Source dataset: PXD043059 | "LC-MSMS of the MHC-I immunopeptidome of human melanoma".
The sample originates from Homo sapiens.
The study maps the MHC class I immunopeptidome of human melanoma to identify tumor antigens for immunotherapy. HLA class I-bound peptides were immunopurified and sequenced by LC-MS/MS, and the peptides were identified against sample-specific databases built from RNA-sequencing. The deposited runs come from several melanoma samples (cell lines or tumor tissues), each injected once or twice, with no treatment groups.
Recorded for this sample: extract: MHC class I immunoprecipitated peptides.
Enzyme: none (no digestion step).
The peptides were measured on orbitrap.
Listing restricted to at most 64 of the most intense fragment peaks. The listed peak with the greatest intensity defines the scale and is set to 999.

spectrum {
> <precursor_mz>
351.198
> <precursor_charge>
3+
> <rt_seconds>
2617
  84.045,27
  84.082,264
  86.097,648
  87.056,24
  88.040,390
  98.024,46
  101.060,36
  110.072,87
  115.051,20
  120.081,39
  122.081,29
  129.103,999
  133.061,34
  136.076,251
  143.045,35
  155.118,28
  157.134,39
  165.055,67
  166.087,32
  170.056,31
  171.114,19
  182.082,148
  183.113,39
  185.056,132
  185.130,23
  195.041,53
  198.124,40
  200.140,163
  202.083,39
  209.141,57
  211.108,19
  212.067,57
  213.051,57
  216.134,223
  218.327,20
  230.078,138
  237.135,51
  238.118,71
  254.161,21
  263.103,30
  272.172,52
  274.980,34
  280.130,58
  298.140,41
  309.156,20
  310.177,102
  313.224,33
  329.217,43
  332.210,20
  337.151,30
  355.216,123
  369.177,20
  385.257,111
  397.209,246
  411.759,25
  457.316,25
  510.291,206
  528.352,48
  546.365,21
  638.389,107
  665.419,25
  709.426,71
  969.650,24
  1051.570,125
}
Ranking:
1) DNIAKISKY - 0.99
Modified residues: none | Molecular formula: C47H78N12O15 | Neutral mass: 1050.572 Da | Order not shown by the fragments: D1-N2
Fragment matches: 84.082 (imm(K-NH3)) | 86.097 (imm(L/I)) | 87.056 (imm(N)) | 88.040 (a1) | 136.076 (imm(Y)) | 157.134 (internal IA-CO) | 182.082 (y1) | 185.130 (internal IA) | 198.124 (internal SK-H2O) | 200.140 (internal AK) | 202.083 (a2) | 212.067 (b2-H2O) | 213.051 (b2-NH3) | 216.134 (internal SK) | 230.078 (b2) | 310.177 (y2) | 313.224 (internal IAK) | 329.217 (internal KIS) | 355.216 (y6++) | 397.209 (y3) | 411.759 (y7++) | 457.316 (internal KISK) | 510.291 (y4) | 638.389 (y5) | 709.426 (y6)